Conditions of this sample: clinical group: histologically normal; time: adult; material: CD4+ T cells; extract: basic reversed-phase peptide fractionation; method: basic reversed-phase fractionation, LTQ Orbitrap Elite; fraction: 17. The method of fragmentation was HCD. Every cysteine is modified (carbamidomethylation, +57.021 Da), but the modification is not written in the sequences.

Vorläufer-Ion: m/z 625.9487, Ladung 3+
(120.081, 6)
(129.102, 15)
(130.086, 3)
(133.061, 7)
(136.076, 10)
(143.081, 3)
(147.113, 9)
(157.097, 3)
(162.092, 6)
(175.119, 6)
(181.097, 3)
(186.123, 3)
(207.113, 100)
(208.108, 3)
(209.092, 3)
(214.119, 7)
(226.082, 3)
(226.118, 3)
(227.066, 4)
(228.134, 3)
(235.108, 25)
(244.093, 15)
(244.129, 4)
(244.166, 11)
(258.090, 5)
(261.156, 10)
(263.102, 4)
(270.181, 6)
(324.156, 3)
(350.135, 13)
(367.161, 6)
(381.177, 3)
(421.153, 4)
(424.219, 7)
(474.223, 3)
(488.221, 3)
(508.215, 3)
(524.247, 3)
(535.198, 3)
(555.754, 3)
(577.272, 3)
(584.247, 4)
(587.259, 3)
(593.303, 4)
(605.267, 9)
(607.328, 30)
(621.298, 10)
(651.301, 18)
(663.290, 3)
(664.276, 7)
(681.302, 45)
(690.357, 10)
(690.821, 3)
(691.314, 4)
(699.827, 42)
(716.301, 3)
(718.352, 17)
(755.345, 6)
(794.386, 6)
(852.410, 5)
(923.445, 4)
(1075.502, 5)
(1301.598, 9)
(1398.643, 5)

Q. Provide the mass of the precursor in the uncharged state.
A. The calculation (m/z − 1.00728) × 3 returns 1874.824 Da.

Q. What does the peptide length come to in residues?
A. Its length is 16 residues.

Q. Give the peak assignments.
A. 120.081 is imm. F; 129.102 is y1-18; 130.086 is y1-17; 136.076 is imm. Y; 147.113 is y1; 207.113 is a2; 226.118 is int QP; 235.108 is b2; 244.093 is int DQ; 244.129 is y2-17; 258.090 is int PC; 261.156 is y2; 263.102 is int FD; 324.156 is int PPE; 350.135 is b3; 381.177 is int PPEG; 421.153 is int PCY; 424.219 is y3; 508.215 is int PEGSH; 535.198 is int PCYN; 584.247 is y4; 605.267 is int PPEGSH; 621.298 is int PEGSHL; 651.301 is y11^2; 664.276 is y5-17; 681.302 is y5; 690.821 is y12-18^2; 691.314 is y12-17^2; 699.827 is y12^2; 755.345 is y13-17^2; 794.386 is y6; 1075.502 is y9; 1301.598 is y11; 1398.643 is y12

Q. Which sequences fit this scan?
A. {"SFDQPPEGSHLPCYNK": 0.99}

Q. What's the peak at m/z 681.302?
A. The ion y5 gives the peak at m/z 681.302; it corresponds to the last 5 residues (PCYNK), charge 1+.

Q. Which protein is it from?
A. CapZ-interacting protein (RCSD1, Q6JBY9), residues 143 to 158.

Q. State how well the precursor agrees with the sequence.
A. From the calculated m/z, 625.9492, an error of -0.8 ppm follows.